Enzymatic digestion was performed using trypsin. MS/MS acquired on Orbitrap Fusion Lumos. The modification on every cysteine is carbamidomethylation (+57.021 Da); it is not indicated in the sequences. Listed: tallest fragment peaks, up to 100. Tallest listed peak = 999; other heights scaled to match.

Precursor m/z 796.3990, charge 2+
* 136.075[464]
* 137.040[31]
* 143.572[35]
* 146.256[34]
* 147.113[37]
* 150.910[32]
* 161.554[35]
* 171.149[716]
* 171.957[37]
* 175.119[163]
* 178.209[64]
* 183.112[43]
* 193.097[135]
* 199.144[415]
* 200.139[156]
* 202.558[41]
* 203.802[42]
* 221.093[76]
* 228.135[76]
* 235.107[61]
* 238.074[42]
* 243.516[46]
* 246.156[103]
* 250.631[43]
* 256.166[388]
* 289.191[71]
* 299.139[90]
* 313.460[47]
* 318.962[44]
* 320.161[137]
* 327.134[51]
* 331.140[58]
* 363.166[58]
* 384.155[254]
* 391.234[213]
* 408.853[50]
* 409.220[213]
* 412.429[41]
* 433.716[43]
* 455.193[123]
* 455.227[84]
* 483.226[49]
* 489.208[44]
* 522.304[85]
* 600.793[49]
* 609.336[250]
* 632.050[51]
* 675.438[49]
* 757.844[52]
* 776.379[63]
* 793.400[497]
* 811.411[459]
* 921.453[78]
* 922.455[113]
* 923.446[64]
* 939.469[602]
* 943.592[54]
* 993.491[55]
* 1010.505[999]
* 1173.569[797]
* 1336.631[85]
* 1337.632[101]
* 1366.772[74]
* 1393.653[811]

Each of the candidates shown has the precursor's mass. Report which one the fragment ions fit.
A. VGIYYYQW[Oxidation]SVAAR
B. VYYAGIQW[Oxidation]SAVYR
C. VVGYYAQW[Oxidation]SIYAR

Answer C: VVGYYAQW[Oxidation]SIYAR. Tally of matched b and y ions: 2 for A, 1 for B and 13 for C.

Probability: 90%
Interpreted peaks:
y1+: 175.119
y2+: 246.156
y3+: 409.220
y4+: 522.304
y5+: 609.336
y6+: 811.411
y7+: 939.469
y8+: 1010.505
y9+: 1173.569
y10+: 1336.631
y11+: 1393.653
b2+: 199.144
b3+: 256.166
y6-H2O+: 793.400
y7-H2O+: 921.453
a2+: 171.149
int(GY-CO): 193.097
int(GY): 221.093
int(YA): 235.107
int(YY-CO): 299.139
int(VGY): 320.161
int(YY): 327.134
int(QW[Oxidation]): 331.140
int(YAQ): 363.166
int(GYY): 384.155
int(GYYA): 455.193
int(VGYY): 483.226
int(AQW[Oxidation]S): 489.208
imm Y: 136.075
y10+ isotope: 1337.632